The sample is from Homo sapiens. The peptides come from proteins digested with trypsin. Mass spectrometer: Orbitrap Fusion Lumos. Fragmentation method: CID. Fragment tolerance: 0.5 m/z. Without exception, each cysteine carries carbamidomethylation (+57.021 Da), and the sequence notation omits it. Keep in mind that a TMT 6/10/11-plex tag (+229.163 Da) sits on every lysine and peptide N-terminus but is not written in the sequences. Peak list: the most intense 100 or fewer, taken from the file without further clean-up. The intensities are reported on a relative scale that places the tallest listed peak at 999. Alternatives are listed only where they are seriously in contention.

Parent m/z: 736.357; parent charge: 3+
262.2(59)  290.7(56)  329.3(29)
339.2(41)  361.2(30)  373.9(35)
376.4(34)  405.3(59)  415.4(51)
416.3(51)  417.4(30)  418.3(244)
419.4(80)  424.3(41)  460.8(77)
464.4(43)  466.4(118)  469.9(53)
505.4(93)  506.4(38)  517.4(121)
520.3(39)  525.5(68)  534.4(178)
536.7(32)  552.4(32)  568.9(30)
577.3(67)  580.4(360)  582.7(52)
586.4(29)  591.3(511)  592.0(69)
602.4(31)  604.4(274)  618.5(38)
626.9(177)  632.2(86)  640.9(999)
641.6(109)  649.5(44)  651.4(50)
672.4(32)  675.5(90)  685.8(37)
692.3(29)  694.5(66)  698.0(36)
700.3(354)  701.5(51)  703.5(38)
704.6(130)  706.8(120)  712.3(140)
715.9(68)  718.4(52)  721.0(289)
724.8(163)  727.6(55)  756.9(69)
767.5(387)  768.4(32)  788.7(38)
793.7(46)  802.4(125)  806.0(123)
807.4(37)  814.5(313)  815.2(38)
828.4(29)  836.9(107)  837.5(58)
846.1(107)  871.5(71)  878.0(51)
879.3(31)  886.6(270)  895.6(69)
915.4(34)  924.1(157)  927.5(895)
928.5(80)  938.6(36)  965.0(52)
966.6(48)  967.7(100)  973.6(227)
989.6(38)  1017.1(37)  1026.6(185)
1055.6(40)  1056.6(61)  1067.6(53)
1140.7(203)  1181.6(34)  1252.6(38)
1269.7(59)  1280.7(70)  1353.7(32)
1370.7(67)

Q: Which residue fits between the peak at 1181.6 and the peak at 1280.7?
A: The spacing of 99.1 matches valine (V), whose residue mass is 99.1.

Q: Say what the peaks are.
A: y2 (262.2), y3 (361.2), y4 (418.3), y5 (517.4), y6 (604.4), y7 (767.5), y8 (927.5), y8^2 (464.4), y9 (1026.6), y10 (1140.7), y11 (1269.7), y12 (1370.7), y14^2 (814.5), y15^2 (871.5), b1 (329.3), b2 (466.4), b3 (580.4), b5 (837.5), b6 (938.6), b7 (1067.6), b7^2 (534.4), b8 (1181.6), b8^2 (591.3), b9 (1280.7), b9^2 (640.9), b10^2 (721.0), b11^2 (802.4), b12^2 (846.1), b13^2 (895.6), b14^2 (924.1), b15^2 (973.6), b16^2 (1017.1), y6-H2O (586.4), b9-H2O^2 (632.2), b12-H2O^2 (836.9), b13-H2O^2 (886.6), y7 13C (768.4), y8 13C (928.5)

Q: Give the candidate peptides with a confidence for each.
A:
1. VHNPCTENVCYSVGVSR | 0.99

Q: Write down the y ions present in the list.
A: y2, y3, y4, y5, y6, y7, y8, y9, y10, y11, y12, y14 and y15.

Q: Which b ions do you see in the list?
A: b1, b2, b3, b5, b6, b7, b8, b9, b10, b11, b12, b13, b14, b15 and b16.

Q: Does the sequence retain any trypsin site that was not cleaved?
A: Missed cleavages: none.